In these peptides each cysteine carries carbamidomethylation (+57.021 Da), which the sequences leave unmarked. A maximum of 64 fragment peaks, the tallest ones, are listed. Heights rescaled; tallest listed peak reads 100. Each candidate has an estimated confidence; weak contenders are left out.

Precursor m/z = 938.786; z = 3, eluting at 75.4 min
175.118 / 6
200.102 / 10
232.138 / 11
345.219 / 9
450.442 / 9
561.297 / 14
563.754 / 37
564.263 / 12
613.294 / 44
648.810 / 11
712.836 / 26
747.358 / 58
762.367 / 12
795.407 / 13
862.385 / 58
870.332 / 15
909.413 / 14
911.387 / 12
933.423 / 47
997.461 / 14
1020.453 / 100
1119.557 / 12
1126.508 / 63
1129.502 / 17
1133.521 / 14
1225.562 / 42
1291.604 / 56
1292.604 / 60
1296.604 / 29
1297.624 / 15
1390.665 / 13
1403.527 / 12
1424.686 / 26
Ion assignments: 175.12 -> y1 +R, 232.14 -> y2 +G, 345.22 -> y3 +I, 561.30 -> y5 +SE, 747.36 -> y7 +GE, 862.39 -> y8 +N(deam), 933.42 -> y9 +A, 1020.45 -> y10 +S, 1133.52 -> y11 +I, 1291.60 -> y13 +GT, 1390.67 -> y14 +V, 795.41 -> b8, 997.46 -> b10 +SD, 1126.51 -> b11 +E, 563.75 -> b11^2, 1225.56 -> b12 +V, 613.29 -> b12^2, 1296.60 -> b13 +A, 648.81 -> b13^2, 1424.69 -> b14 +Q, 712.84 -> b14^2, 762.37 -> b15^2 +V, 1292.60 -> y25-17^2, 200.10 -> int(AQ)
Suggested sequence: AAARPVNDSDEVAQVGTISAN(deam)GESEIGR
Chance of being right: 99%
Explained intensity: 87%; Bond coverage: 16 of 27

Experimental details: The peptides come from proteins digested with trypsin. Analysis was carried out on Q Exactive.